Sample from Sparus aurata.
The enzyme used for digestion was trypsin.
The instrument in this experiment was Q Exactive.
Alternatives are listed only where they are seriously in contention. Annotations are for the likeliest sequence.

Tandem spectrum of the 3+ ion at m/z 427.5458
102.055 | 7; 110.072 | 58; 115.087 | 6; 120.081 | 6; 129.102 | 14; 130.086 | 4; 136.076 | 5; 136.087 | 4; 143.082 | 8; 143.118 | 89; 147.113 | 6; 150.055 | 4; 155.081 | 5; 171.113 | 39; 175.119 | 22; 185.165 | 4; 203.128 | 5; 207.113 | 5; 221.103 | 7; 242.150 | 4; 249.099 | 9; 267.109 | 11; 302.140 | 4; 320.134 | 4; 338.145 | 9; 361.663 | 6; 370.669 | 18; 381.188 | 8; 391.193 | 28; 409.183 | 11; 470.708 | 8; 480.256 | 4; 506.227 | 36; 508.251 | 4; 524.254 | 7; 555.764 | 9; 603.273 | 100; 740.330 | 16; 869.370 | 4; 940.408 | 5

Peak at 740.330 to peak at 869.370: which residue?
The residue mass of glutamate (E) is 129.043, which matches the gap of 129.040.

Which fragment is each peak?
imm. E 102.06, imm. H 110.07, AA-CO internal 115.09, AA internal 143.08, a2 143.12, b2 171.11, y1 175.12, VAA internal 242.15, EH-H2O internal 249.10, EH internal 267.11, y5^2 302.14, AEH-H2O internal 320.13, AEH internal 338.15, y6-H2O^2 361.66, y6^2 370.67, y3 391.19, AAEH internal 409.18, y8^2 470.71, y10^2 555.76, y5 603.27, y6 740.33, y7 869.37, y8 940.41

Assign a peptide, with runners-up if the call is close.
  GLVAAEHPDSER: 0.99